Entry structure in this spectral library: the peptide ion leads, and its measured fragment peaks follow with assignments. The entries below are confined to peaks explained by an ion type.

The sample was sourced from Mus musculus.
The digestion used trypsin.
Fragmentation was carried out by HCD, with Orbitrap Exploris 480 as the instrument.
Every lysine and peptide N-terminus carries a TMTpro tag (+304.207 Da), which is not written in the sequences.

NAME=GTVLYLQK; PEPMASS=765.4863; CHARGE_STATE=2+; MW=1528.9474
m/z	norm. int.	Ion
136.077	176	imm. Y
201.125	50	int TV
277.157	54	int LY
305.216	489	intact tag
362.238	159	b1
435.292	75	a2
445.276	52	b2-H2O
451.323	793	y1
463.287	460	b2
534.361	250	a3
544.345	68	b3-H2O
561.375	60	y2-H2O
562.356	866	b3
579.383	429	y2
647.446	137	a4
675.441	999	b4
692.468	440	y3
810.510	199	a5
838.506	858	b5
855.532	366	y4
923.597	55	a6
951.591	403	b6
968.617	346	y5
1067.684	71	y6
1079.651	177	b7
1168.734	56	y7
//
Chance of being right: 99%

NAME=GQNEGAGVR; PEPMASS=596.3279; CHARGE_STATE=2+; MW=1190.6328
m/z	norm. int.	Ion
157.110	79	y1-H2O
158.093	289	y1-NH3
175.120	999	y1
186.088	86	int GAG
257.163	93	y2-NH3
274.190	90	y2
305.216	86	intact tag
314.185	137	y3-NH3
331.211	99	y3
372.154	79	int QNE
385.222	98	y4-NH3
402.249	85	y4
459.270	936	y5
490.299	150	b2
588.315	165	y6
604.343	277	b3
685.331	176	y7-NH3
702.357	95	y7
705.392	214	a4
733.386	234	b4
790.409	148	b5
861.445	153	b6
918.467	310	b7
//
Chance of being right: 99%

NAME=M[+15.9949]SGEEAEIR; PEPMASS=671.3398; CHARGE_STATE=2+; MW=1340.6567
m/z	norm. int.	Ion
158.093	53	y1-NH3
175.120	238	y1
271.178	69	y2-NH3
288.205	362	y2
305.216	28	intact tag
417.248	16	y3
452.252	23	b1
488.286	117	y4
617.328	142	y5
639.341	999	prec-CH4SO^2+
661.351	46	b4-CH4SO
725.350	31	b4
728.361	25	y6-H2O
790.395	76	b5-CH4SO
803.394	161	y7
854.395	25	b5
861.433	65	b6-CH4SO
872.418	21	y8-H2O
873.398	22	y8-NH3
890.427	120	y8
925.434	23	b6
990.477	166	b7-CH4SO
1054.475	51	b7
//
Chance of being right: 99%